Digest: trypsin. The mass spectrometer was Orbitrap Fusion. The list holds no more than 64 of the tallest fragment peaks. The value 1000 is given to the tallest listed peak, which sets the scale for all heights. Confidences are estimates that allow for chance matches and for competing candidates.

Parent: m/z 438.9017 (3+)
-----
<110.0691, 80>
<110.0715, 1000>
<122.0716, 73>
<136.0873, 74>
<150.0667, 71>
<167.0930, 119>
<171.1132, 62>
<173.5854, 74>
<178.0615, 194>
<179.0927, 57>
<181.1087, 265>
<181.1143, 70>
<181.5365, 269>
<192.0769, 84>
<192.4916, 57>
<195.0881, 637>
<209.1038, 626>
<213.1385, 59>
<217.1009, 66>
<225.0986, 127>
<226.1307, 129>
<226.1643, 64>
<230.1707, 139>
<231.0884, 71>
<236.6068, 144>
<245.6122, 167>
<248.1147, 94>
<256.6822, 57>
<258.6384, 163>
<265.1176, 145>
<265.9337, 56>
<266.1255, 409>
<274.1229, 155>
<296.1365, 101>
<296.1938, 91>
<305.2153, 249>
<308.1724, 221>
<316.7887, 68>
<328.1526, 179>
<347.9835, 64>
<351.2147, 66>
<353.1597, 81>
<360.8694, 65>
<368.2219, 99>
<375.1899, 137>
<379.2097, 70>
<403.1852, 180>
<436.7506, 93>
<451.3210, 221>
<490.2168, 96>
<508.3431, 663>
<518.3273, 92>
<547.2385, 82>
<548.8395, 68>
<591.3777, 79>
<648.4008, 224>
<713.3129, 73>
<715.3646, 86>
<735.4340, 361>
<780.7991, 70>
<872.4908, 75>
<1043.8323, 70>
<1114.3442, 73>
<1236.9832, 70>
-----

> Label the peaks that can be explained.
m/z 110.0715: immonium H
m/z 508.3431: y2
m/z 266.1255: internal-GHA
m/z 735.4340: y5-CH4SO
m/z 305.2153: tag ion
m/z 648.4008: y4-CH4SO
m/z 308.1724: b3
m/z 451.3210: y1
m/z 403.1852: internal-GHAH
m/z 258.6384: b5²⁺
m/z 296.1365: internal-AHS
m/z 353.1597: internal-AHSG
m/z 591.3777: y3-CH4SO
m/z 872.4908: y6-CH4SO
m/z 379.2097: b4
m/z 351.2147: a4
m/z 226.1643: y1²⁺
m/z 171.1132: b2

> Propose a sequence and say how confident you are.
IGHAHSGM(+15.99)GK(+304.21)
Posterior probability: 99%

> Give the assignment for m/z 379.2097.
The signal at m/z 379.2097 is annotated b4: the first 4 residues (IGHA), charge 1+.

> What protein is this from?
Synapsin-2 (Syn2, Q64332), residues 271 to 280.

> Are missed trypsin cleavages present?
The peptide contains none.

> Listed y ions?
y1 and y2.